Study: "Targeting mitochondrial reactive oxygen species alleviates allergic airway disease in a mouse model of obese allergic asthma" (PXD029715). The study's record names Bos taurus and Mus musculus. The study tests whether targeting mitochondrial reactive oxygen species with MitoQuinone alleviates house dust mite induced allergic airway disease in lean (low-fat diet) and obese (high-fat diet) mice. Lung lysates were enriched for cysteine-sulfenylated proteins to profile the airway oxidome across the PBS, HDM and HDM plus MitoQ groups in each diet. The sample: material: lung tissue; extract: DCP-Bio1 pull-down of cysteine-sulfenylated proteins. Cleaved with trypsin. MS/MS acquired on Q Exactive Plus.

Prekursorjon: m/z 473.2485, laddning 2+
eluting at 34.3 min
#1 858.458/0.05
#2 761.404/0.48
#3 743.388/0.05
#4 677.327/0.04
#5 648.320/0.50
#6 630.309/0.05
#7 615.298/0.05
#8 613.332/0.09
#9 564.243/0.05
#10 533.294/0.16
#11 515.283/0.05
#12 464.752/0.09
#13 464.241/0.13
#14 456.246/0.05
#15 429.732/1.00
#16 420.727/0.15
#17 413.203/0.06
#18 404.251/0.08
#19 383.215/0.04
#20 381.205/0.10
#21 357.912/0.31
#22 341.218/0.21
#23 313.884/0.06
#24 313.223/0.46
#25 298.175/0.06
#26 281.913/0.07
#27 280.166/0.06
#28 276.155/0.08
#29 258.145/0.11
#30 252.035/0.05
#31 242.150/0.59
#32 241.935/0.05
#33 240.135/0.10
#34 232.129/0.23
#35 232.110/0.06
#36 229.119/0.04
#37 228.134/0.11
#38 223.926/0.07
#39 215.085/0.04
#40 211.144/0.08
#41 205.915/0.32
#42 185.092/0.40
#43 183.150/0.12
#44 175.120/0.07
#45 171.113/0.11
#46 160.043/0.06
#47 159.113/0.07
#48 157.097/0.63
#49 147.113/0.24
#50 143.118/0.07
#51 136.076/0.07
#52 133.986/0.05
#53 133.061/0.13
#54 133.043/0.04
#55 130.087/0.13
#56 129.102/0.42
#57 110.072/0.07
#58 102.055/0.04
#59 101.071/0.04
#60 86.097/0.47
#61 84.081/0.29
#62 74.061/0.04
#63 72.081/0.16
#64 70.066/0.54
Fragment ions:
- 147.113: y1 +K
- 276.155: y2 +E
- 404.251: y3 +K
- 533.294: y4 +E
- 648.320: y5 +D
- 761.404: y6 +L
- 381.205: y6++
- 858.458: y7 +P
- 429.732: y7++
- 185.092: b2 +SP
- 298.175: b3 +L
- 413.203: b4 +D
- 129.102: y1-H2O
- 130.087: y1-NH3
- 258.145: y2-H2O
- 515.283: y4-H2O
- 630.309: y5-H2O
- 743.388: y6-H2O
- 420.727: y7-H2O++
- 280.166: b3-H2O
- 157.097: a2
- 464.241: precursor-H2O++
- 183.150: PL-CO internal
- 211.144: PL internal
- 229.119: LD internal
- 70.066: imm. P
- 84.081: imm. K-NH3
- 86.097: imm. L/I
- 102.055: imm. E
Proposed peptides: {"SPLDEKEK": "99%"}
Molecular formula: C40H68N10O16
Mass error: +1.0 ppm
Backbone bonds with an ion: 7 of 7
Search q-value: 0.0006
Species: Mus musculus
Neutral mass: 944.482 Da
Order not shown by the fragments: none